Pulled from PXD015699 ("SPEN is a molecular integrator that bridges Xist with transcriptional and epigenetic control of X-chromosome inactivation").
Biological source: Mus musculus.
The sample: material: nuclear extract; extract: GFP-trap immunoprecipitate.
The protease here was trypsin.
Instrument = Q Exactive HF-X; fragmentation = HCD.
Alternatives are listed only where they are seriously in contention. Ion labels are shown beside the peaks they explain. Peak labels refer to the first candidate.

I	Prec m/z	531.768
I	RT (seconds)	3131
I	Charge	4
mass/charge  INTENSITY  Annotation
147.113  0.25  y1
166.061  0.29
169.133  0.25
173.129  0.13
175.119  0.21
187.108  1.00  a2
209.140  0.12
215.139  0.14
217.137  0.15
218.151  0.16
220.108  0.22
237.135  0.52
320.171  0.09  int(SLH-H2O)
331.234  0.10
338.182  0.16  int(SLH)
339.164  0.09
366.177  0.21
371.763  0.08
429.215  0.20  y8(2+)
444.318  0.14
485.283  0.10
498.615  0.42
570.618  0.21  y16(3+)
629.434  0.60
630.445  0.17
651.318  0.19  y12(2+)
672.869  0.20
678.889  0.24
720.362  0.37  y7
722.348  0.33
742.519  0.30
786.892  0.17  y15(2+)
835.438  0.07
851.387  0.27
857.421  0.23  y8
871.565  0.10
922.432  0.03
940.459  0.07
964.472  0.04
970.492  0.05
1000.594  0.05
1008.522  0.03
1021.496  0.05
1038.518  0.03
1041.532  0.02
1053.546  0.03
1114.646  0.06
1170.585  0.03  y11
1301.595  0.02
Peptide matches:
1. DVSLHSALMEAIHSSGGREK [90%]
Modifications: none | Chemical formula: C88H146N28O31S | Theoretical neutral mass: 2123.0430 Da | Intensity explained: 32% | Organism: Mus musculus
Likely also present: VHELNEEIGKLLAK/3 at m/z 531.64, with y2 = 218.151, b2 = 237.135, y3 = 331.234, b3 = 366.177, y4 = 444.318, y6 = 629.434, b6 = 722.348, y7 = 742.519, b7 = 851.387, y8 = 871.565, b8 = 964.472, b9 = 1021.496, y10 = 1114.646